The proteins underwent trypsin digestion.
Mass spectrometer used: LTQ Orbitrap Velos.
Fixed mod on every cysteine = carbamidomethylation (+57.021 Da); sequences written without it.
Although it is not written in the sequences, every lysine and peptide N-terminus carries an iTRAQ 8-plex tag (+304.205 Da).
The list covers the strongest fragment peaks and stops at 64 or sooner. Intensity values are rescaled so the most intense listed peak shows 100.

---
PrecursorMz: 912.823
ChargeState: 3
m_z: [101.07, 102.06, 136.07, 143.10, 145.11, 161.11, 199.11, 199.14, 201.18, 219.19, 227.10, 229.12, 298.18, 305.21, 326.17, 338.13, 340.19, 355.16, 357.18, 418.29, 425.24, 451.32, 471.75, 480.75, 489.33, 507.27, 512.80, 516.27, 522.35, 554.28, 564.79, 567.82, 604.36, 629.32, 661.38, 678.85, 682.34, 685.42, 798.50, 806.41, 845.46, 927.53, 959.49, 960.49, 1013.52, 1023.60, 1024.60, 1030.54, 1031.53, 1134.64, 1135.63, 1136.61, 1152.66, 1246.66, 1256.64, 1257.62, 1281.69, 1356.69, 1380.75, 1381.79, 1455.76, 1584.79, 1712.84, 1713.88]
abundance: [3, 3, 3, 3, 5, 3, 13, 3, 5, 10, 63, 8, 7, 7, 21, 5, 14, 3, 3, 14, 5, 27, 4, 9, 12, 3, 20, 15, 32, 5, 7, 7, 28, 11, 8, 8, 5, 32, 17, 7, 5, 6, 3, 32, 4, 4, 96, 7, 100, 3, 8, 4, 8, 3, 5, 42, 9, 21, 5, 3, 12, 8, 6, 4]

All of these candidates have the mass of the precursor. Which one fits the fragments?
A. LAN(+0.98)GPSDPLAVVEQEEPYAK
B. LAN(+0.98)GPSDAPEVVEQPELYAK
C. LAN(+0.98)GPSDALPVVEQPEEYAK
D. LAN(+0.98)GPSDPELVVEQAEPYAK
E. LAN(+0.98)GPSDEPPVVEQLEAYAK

B, LAN(+0.98)GPSDAPEVVEQPELYAK. Matched b and y ion counts: 9 for A, 22 for B, 10 for C, 9 for D and 9 for E.

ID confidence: 0.99
Matched peaks: y1 (451.32) | y2 (522.35) | y3 (685.42) | y4 (798.50) | y5 (927.53) | y6 (1024.60) | y6(2+) (512.80) | y7 (1152.66) | y8 (1281.69) | y9 (1380.75) | b1 (418.29) | b2 (489.33) | b3 (604.36) | b4 (661.38) | b6 (845.46) | b7 (960.49) | b8 (1031.53) | b10 (1257.62) | b11 (1356.69) | b12 (1455.76) | b13 (1584.79) | b14 (1712.84) | y7-18 (1134.64) | y7-17 (1135.63) | y7-18(2+) (567.82) | b8-18 (1013.52) | PE-28 internal (199.11) | VV internal (199.14) | PE internal (227.10) | EV internal (229.12) | PEV internal (326.17) | PEL internal (340.19) | VEQ internal (357.18) | PEVVE internal (554.28) | PEVVEQ internal (682.34) | imm Q (101.07) | imm E (102.06) | imm Y (136.07)